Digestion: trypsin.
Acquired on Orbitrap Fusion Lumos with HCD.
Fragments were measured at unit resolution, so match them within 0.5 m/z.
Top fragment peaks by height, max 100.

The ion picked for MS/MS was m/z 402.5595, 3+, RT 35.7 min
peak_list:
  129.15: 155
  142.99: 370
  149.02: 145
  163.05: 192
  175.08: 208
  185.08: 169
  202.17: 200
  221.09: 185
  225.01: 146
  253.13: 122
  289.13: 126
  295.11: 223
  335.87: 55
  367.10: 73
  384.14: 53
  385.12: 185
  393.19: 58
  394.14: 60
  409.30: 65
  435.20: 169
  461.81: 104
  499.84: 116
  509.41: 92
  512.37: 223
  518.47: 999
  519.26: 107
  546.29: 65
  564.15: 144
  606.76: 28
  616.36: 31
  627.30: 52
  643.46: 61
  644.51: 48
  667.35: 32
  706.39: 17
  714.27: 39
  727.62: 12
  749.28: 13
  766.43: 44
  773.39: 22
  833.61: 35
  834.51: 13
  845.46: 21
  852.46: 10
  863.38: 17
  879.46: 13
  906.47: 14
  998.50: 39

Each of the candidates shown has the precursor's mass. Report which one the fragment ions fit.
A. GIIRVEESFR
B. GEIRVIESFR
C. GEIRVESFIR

GIIRVEESFR, option A. b and y ions with a match: 8 for A, 3 for B and 3 for C.

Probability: 0.99
Ion assignments: 175.08 y1, 409.30 y3, 667.35 y5, 766.43 y6, 461.81 y7^2, 518.47 y8^2, 221.09 b4^2, 509.41 y8-H2O^2, 142.99 a2